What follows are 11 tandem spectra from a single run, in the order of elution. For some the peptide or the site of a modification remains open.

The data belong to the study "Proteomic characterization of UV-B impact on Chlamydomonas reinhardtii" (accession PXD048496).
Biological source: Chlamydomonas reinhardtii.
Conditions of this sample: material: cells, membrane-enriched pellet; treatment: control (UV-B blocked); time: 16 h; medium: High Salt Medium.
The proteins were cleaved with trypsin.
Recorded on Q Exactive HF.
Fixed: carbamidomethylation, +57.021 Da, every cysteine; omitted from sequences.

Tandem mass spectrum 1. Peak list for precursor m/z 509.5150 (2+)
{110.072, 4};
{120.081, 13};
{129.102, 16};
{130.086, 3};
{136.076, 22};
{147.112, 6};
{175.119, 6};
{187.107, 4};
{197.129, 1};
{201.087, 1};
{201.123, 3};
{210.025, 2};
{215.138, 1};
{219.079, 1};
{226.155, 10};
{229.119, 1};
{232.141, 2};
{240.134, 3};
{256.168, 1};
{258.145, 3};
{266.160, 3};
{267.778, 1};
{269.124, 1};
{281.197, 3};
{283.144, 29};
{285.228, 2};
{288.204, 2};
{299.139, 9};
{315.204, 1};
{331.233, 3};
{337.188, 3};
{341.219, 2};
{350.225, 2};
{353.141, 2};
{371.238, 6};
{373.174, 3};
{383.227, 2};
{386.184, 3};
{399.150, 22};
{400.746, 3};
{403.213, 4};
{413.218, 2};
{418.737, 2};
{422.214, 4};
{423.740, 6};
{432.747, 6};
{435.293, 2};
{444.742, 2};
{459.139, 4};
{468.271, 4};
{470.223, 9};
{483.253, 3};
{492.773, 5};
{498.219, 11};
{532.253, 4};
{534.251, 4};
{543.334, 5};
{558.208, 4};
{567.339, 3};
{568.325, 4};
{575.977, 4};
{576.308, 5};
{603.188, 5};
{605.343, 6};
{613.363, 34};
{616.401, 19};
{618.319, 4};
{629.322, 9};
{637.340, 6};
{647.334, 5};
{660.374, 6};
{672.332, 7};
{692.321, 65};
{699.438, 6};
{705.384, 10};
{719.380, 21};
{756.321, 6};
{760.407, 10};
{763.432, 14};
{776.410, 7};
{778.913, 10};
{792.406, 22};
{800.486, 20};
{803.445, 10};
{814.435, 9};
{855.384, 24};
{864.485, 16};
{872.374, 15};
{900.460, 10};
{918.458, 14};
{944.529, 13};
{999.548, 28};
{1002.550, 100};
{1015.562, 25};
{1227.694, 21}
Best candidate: no peptide assigned
Neutral mass: 1017.015 Da

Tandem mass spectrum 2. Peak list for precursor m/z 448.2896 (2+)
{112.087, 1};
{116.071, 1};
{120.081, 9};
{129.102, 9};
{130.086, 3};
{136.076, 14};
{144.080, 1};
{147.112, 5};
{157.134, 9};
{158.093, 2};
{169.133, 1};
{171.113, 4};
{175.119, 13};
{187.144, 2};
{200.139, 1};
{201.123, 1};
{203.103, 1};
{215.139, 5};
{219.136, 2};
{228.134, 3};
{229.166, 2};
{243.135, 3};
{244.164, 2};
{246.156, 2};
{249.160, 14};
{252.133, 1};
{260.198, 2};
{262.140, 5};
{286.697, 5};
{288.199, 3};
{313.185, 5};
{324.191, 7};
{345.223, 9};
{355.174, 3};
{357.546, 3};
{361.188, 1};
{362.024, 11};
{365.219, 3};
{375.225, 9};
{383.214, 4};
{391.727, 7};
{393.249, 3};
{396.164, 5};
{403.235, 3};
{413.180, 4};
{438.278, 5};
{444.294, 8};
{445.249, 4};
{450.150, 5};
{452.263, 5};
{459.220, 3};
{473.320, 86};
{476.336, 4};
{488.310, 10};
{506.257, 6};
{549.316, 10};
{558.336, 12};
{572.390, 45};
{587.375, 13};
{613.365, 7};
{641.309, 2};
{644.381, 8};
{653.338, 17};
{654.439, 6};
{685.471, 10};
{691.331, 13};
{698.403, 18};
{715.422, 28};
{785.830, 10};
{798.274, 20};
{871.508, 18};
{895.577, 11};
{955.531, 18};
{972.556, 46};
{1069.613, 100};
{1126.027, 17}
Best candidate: (pyro)-QVLVGLRK
Chance of being right: 0.60
Next best: anything else 0.40
Neutral mass: 894.565 Da
Peak labels:
* 112.087 = R-NH3 immonium
* 129.102 = y1-H2O
* 130.086 = y1-NH3
* 147.112 = y1
* 286.697 = y5²⁺
* 324.191 = b3
* 473.320 = y4
* 572.390 = y5
* 685.471 = y6

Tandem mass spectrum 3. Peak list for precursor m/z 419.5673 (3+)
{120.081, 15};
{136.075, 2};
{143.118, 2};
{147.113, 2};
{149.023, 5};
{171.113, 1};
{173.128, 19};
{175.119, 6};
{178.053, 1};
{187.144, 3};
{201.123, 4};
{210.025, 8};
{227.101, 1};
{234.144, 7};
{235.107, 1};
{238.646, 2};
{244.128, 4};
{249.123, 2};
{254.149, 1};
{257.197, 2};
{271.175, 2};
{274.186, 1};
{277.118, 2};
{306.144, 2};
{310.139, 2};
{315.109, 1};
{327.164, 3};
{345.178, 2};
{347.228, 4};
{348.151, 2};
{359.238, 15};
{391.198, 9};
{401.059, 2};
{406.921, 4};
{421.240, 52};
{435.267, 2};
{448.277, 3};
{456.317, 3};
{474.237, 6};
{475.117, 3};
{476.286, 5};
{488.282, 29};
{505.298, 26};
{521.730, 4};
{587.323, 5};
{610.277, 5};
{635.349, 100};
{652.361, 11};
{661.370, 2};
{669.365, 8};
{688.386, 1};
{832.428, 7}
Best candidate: KDFITFGTLSK
Chance of being right: 0.99
Mass error: -0.9 ppm
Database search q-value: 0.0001
Neutral mass: 1255.680 Da
Peak labels:
* 120.081 = F immonium
* 147.113 = y1
* 173.128 = int LS-CO
* 201.123 = int LS
* 227.101 = b2-NH3
* 234.144 = y2
* 244.128 = b2
* 249.123 = int TF
* 306.144 = int TFG
* 347.228 = y3
* 391.198 = b3
* 448.277 = y4
* 505.298 = y5
* 587.323 = b5-H2O
* 652.361 = y6

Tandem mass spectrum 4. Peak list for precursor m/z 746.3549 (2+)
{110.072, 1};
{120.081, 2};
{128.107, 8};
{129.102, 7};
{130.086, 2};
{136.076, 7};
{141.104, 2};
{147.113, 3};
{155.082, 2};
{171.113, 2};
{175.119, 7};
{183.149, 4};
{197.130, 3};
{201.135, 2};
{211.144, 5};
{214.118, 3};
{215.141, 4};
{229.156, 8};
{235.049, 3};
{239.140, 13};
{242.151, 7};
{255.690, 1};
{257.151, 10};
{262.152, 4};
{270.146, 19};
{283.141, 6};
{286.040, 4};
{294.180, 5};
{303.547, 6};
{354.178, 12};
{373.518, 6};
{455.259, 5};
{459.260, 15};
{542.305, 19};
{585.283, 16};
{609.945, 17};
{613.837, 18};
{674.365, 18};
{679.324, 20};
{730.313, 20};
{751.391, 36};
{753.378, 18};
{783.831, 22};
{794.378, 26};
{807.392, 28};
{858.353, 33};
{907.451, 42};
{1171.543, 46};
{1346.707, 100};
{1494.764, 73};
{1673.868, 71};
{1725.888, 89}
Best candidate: none found
Neutral mass: 1490.695 Da

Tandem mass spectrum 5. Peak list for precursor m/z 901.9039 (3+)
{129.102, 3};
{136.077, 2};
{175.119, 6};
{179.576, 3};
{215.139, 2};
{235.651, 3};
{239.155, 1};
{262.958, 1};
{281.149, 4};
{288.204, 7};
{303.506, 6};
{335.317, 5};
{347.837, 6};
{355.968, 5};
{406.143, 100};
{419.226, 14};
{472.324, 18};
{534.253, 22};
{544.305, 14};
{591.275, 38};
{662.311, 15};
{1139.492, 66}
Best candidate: no peptide assigned
Neutral mass: 2702.690 Da

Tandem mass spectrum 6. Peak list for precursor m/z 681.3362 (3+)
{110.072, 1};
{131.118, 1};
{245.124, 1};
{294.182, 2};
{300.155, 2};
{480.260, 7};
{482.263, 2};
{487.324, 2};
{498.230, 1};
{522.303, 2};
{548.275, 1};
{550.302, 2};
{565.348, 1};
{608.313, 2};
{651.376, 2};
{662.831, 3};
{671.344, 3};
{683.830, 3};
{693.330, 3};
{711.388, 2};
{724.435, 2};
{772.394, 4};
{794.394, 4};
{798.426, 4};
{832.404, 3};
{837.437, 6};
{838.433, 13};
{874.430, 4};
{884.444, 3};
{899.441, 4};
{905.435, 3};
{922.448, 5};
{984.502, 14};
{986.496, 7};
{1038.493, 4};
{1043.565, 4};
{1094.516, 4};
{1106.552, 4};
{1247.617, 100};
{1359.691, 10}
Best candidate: no peptide assigned
Neutral mass: 2040.987 Da

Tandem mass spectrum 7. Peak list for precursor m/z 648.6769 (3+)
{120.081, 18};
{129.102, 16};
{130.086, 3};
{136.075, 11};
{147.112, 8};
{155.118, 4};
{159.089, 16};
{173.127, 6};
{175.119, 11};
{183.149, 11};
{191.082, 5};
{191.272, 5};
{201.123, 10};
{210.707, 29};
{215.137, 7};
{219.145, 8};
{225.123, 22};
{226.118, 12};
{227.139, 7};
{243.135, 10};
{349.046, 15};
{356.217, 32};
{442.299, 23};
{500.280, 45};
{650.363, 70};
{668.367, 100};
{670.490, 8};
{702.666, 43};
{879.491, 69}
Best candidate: unknown
Neutral mass: 1943.009 Da

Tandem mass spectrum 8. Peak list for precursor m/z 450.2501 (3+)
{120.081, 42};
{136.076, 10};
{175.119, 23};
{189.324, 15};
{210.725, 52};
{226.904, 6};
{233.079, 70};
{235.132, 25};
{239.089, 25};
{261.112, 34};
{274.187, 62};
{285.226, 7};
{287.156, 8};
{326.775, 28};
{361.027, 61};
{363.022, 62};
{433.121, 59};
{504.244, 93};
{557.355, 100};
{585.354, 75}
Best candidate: RIPFAFLDDVR
Chance of being right: 0.85
Next best: anything else 0.15
Mass error: -1.1 ppm
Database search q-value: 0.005
Neutral mass: 1347.728 Da
Peak labels:
* 120.081 = F immonium
* 175.119 = y1
* 274.187 = y2
* 504.244 = y4
* 557.355 = a5
* 585.354 = b5

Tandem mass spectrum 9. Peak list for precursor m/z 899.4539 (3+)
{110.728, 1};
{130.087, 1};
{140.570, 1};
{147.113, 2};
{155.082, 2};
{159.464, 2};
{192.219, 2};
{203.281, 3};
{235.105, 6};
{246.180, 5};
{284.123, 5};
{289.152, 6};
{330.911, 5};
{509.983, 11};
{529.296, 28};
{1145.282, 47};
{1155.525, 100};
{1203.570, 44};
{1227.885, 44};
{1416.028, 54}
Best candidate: unassigned
Neutral mass: 2695.340 Da

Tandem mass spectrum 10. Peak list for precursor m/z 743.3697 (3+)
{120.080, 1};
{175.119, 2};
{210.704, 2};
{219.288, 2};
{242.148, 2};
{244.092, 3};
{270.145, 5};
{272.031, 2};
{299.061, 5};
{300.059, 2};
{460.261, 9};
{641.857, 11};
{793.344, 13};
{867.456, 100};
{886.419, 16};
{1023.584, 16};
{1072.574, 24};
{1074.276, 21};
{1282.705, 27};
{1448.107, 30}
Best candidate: no reliable match
Neutral mass: 2227.087 Da

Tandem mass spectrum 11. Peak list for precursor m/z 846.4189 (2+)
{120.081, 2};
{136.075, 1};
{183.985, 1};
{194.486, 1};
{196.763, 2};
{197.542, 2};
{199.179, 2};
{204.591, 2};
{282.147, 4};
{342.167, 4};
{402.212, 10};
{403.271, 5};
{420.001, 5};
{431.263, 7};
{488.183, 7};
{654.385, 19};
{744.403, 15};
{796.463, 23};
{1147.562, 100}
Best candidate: no confident match
Neutral mass: 1690.823 Da